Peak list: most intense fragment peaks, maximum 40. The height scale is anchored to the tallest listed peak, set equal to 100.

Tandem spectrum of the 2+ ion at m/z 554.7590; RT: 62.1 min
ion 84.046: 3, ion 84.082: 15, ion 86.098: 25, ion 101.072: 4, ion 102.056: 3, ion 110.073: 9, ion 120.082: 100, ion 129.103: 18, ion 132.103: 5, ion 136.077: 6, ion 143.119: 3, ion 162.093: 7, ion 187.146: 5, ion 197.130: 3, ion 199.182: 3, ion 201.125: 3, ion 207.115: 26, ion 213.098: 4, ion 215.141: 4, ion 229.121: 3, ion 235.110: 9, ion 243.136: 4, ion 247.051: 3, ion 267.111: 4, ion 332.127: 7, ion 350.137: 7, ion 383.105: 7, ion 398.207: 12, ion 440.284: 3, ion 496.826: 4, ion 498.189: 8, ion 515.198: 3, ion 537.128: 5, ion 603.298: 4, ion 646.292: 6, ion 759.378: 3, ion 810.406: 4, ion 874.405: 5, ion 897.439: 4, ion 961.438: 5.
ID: FSDLTM(+15.99)HEL
ID confidence: 0.99
Mods: oxidation on M6
Chemical formula: C48H73N11O17S
Matched intensity: 74%
Organism: Homo sapiens
Precursor neutral mass: 1107.503 Da
Order not fixed by the main ion series: T5-M6, H7-E8
Ions assigned:
ion 84.046: 3 immonium E-H2O, ion 84.082: 15 ?, ion 86.098: 25 immonium L/I, ion 101.072: 4 ?, ion 102.056: 3 immonium E, ion 110.073: 9 immonium H, ion 120.082: 100 immonium F, ion 129.103: 18 ?, ion 132.103: 5 y1, ion 136.077: 6 ?, ion 143.119: 3 ?, ion 162.093: 7 ?, ion 187.146: 5 int(LT-CO), ion 197.130: 3 int(LT-H2O), ion 199.182: 3 ?, ion 201.125: 3 int(DL-CO), ion 207.115: 26 a2, ion 213.098: 4 ?, ion 215.141: 4 int(LT), ion 229.121: 3 int(DL), ion 235.110: 9 b2, ion 243.136: 4 y2-H2O, ion 247.051: 3 ?, ion 267.111: 4 int(HE), ion 332.127: 7 b3-H2O, ion 350.137: 7 b3, ion 383.105: 7 ?, ion 398.207: 12 y3, ion 440.284: 3 ?, ion 496.826: 4 ?, ion 498.189: 8 ?, ion 515.198: 3 int(TM(+15.99)HE), ion 537.128: 5 ?, ion 603.298: 4 ?, ion 646.292: 6 y5, ion 759.378: 3 y6, ion 810.406: 4 y7-CH4SO, ion 874.405: 5 y7, ion 897.439: 4 y8-CH4SO, ion 961.438: 5 y8.

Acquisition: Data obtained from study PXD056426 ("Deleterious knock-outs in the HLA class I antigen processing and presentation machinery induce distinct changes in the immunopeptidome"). The sample analysed here came from Homo sapiens. Conditions of this sample: strain: HAP1; material: cultured cells; extract: HLA class I immunopeptides (W6/32 immunoprecipitation). Which protease was used? None; the peptides were measured undigested. Fragment spectra were generated by HCD and measured on Q Exactive HF.